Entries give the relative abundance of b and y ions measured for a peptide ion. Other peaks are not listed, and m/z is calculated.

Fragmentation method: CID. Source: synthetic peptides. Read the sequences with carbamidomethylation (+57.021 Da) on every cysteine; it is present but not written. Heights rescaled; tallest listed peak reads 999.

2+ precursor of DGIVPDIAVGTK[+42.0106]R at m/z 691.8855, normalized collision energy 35
[286.140, 210] <b3>
[385.208, 200] <b4>
[446.272, 20] <y3>
[499.785, 220] <y9²⁺>
[503.294, 130] <y4>
[549.319, 210] <y10²⁺>
[602.362, 60] <y5>
[673.399, 100] <y6>
[710.372, 50] <b7>
[781.409, 40] <b8>
[786.483, 20] <y7>
[880.477, 90] <b9>
[901.510, 10] <y8>
[937.499, 20] <b10>
[998.563, 999] <y9>
[1097.631, 80] <y10>

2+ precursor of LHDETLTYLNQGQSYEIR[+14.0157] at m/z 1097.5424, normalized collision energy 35
[366.177, 40] <b3>
[431.261, 70] <y3>
[495.220, 60] <b4>
[594.325, 50] <y4>
[596.267, 100] <b5>
[664.828, 30] <b11²⁺>
[681.357, 280] <y5>
[692.846, 40] <y11²⁺>
[709.352, 320] <b6>
[743.370, 20] <y12²⁺>
[799.912, 10] <y13²⁺>
[809.415, 100] <y6>
[810.399, 350] <b7>
[866.437, 599] <y7>
[946.937, 10] <b16²⁺>
[972.471, 30] <y16²⁺>
[973.463, 599] <b8>
[994.495, 290] <y8>
[1003.479, 10] <b17²⁺>
[1041.000, 180] <y17²⁺>
[1086.547, 430] <b9>
[1108.538, 939] <y9>
[1200.589, 230] <b10>
[1221.622, 999] <y10>
[1328.648, 330] <b11>
[1384.686, 829] <y11>
[1385.670, 569] <b12>
[1485.733, 829] <y12>
[1513.728, 170] <b13>
[1598.817, 210] <y13>
[1600.760, 80] <b14>
[1699.865, 130] <y14>
[1763.823, 90] <b15>
[1828.908, 90] <y15>
[1892.866, 110] <b16>
[1943.935, 180] <y16>

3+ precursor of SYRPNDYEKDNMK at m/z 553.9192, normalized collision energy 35
[204.106, 19] <b3²⁺>
[251.103, 74] <b2>
[252.632, 19] <b4²⁺>
[278.153, 37] <y2>
[309.653, 19] <b5²⁺>
[318.163, 55] <y5²⁺>
[367.167, 74] <b6²⁺>
[382.684, 55] <y6²⁺>
[392.196, 222] <y3>
[407.204, 240] <b3>
[448.698, 74] <b7²⁺>
[464.216, 980] <y7²⁺>
[504.257, 148] <b4>
[507.223, 296] <y4>
[513.220, 166] <b8²⁺>
[521.729, 537] <y8²⁺>
[577.267, 37] <b9²⁺>
[578.751, 19] <y9²⁺>
[618.299, 111] <b5>
[627.277, 130] <y10²⁺>
[634.781, 314] <b10²⁺>
[635.318, 629] <y5>
[691.802, 111] <b11²⁺>
[705.328, 185] <y11²⁺>
[733.326, 999] <b6>
[757.322, 222] <b12²⁺>
[764.361, 296] <y6>
[786.859, 19] <y12²⁺>
[896.390, 166] <b7>
[927.424, 55] <y7>
[1025.432, 222] <b8>
[1042.451, 37] <y8>

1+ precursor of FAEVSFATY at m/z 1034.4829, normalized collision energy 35
[348.155, 60] <b3>
[354.166, 30] <y3>
[447.224, 104] <b4>
[501.234, 30] <y4>
[534.256, 149] <b5>
[588.266, 149] <y5>
[681.324, 373] <b6>
[687.335, 119] <y6>
[752.361, 790] <b7>
[816.377, 119] <y7>
[853.409, 999] <b8>
[887.415, 134] <y8>

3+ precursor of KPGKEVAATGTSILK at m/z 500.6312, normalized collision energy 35
[147.113, 20] <y1>
[226.155, 110] <b2>
[260.197, 50] <y2>
[283.176, 50] <b3>
[320.195, 80] <b6²⁺>
[355.713, 220] <b7²⁺>
[360.219, 130] <y7²⁺>
[373.281, 40] <y3>
[391.232, 240] <b8²⁺>
[395.737, 40] <y8²⁺>
[411.271, 80] <b4>
[441.756, 130] <b9²⁺>
[460.313, 70] <y4>
[470.267, 80] <b10²⁺>
[480.790, 170] <y10²⁺>
[520.790, 20] <b11²⁺>
[540.314, 40] <b5>
[561.361, 170] <y5>
[564.306, 40] <b12²⁺>
[609.359, 40] <y12²⁺>
[618.382, 669] <y6>
[620.848, 100] <b13²⁺>
[637.869, 280] <y13²⁺>
[639.382, 160] <b6>
[677.390, 360] <b14²⁺>
[686.396, 999] <y14²⁺>
[710.420, 130] <b7>
[719.430, 539] <y7>
[781.457, 90] <b8>
[790.467, 300] <y8>
[861.504, 120] <y9>
[882.504, 10] <b9>
[960.572, 20] <y10>
[1089.615, 20] <y11>

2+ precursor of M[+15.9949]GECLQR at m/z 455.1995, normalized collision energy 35
[175.119, 599] <y1>
[205.064, 300] <b2>
[288.650, 50] <y4²⁺>
[303.178, 774] <y2>
[334.107, 450] <b3>
[353.171, 50] <y5²⁺>
[381.682, 75] <y6²⁺>
[416.262, 425] <y3>
[494.137, 125] <b4>
[576.292, 999] <y4>
[607.221, 150] <b5>
[705.335, 325] <y5>
[735.280, 275] <b6>
[762.356, 275] <y6>

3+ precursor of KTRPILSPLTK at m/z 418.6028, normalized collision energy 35
[147.113, 38] <y1>
[230.150, 63] <b2>
[248.160, 38] <y2>
[273.168, 25] <y5²⁺>
[355.240, 13] <b6²⁺>
[361.245, 13] <y3>
[398.756, 51] <b7²⁺>
[434.779, 13] <y8²⁺>
[458.297, 101] <y4>
[503.824, 25] <b9²⁺>
[512.829, 76] <y9²⁺>
[545.329, 177] <y5>
[554.348, 76] <b10²⁺>
[563.353, 999] <y10²⁺>
[658.413, 38] <y6>
[868.550, 13] <y8>

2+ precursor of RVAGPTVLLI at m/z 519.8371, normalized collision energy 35
[245.186, 50] <y2>
[358.270, 20] <y3>
[397.748, 230] <b8²⁺>
[454.290, 999] <b9²⁺>
[681.404, 60] <b7>
[794.488, 180] <b8>
[907.572, 40] <b9>

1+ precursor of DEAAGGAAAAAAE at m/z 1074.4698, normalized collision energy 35
[503.246, 10] <y6>
[572.231, 20] <b7>
[643.268, 70] <b8>
[688.326, 40] <y9>
[714.305, 210] <b9>
[759.363, 50] <y10>
[785.342, 490] <b10>
[830.400, 40] <y11>
[856.380, 859] <b11>
[927.417, 999] <b12>

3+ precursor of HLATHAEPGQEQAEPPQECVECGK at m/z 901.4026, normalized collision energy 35
[364.165, 30] <y3>
[423.235, 20] <b4>
[493.208, 30] <y4>
[521.757, 10] <b10²⁺>
[553.734, 40] <y9²⁺>
[560.294, 20] <b5>
[586.278, 20] <b11²⁺>
[592.276, 20] <y5>
[602.260, 989] <y10²⁺>
[631.331, 50] <b6>
[650.307, 150] <b12²⁺>
[666.782, 30] <y11²⁺>
[685.826, 260] <b13²⁺>
[750.347, 949] <b14²⁺>
[752.307, 70] <y6>
[760.374, 340] <b7>
[766.329, 10] <y13²⁺>
[798.874, 80] <b15²⁺>
[830.851, 20] <y14²⁺>
[847.400, 20] <b16²⁺>
[857.426, 90] <b8>
[881.349, 40] <y7>
[914.448, 10] <b9>
[971.917, 290] <y17²⁺>
[975.951, 40] <b18²⁺>
[1009.408, 20] <y8>
[1042.506, 30] <b10>
[1055.966, 30] <b19²⁺>
[1071.957, 10] <y19²⁺>
[1105.500, 80] <b20²⁺>
[1106.460, 80] <y9>
[1140.486, 10] <y20²⁺>
[1170.021, 60] <b21²⁺>
[1171.549, 60] <b11>
[1203.513, 999] <y10>
[1226.529, 50] <y22²⁺>
[1250.037, 40] <b22²⁺>
[1278.547, 20] <b23²⁺>
[1283.071, 20] <y23²⁺>
[1299.608, 10] <b12>
[1332.556, 90] <y11>
[1370.645, 20] <b13>
[1403.593, 40] <y12>
[1499.687, 310] <b14>

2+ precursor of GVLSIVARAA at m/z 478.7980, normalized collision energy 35
[157.097, 10] <b2>
[161.092, 90] <y2>
[270.181, 60] <b3>
[317.193, 220] <y3>
[357.213, 70] <b4>
[388.230, 280] <y4>
[398.756, 539] <b8²⁺>
[400.753, 170] <y8²⁺>
[434.274, 999] <b9²⁺>
[450.287, 10] <y9²⁺>
[470.297, 350] <b5>
[487.299, 749] <y5>
[569.366, 160] <b6>
[600.383, 130] <y6>
[640.403, 160] <b7>
[687.415, 190] <y7>
[796.504, 509] <b8>
[800.499, 50] <y8>
[867.541, 90] <b9>

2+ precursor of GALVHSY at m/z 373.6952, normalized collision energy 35
[129.066, 160] <b2>
[182.081, 40] <y1>
[242.150, 260] <b3>
[269.113, 70] <y2>
[309.666, 999] <y5²⁺>
[341.218, 120] <b4>
[345.184, 50] <y6²⁺>
[406.172, 190] <y3>
[478.277, 60] <b5>
[505.241, 739] <y4>
[565.309, 40] <b6>
[618.325, 859] <y5>